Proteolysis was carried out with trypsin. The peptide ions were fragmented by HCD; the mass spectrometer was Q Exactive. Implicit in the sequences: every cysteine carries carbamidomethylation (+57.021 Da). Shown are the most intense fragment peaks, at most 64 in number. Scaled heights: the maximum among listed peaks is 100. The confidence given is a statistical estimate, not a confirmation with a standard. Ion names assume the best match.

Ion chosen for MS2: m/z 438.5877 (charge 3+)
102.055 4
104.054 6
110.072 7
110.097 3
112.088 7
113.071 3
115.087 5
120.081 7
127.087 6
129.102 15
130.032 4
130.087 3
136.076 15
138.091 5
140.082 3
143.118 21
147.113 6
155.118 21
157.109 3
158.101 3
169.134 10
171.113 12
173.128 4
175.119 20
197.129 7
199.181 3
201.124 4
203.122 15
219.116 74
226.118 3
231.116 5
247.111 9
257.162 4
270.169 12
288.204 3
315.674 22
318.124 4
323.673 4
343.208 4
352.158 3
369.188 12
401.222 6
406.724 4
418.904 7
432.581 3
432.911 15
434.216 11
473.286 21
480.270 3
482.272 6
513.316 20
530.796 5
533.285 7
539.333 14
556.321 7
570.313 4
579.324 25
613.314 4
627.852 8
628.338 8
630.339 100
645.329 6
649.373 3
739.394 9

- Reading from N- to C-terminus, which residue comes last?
  The residue is arginine (R).

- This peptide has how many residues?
  Number of residues: 10.

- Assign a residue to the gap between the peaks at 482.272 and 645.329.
  The residue mass of tyrosine (Y) is 163.063, which matches the gap of 163.057.

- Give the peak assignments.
  imm(R-NH3) = 112.088 | imm(Y) = 136.076 | y1-H2O+ = 157.109 | y1+ = 175.119 | y4++ = 257.162 | y2+ = 288.204 | b3-NH3+ = 352.158 | b3+ = 369.188 | b6++ = 401.222 | prec-H2O+++ = 432.581 | prec-NH3+++ = 432.911 | y7++ = 473.286 | b4+ = 482.272 | y4+ = 513.316 | y8++ = 530.796 | b9++ = 570.313 | y9++ = 579.324 | b5+ = 645.329

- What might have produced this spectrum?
  - RPDIYRPQLR	almost certain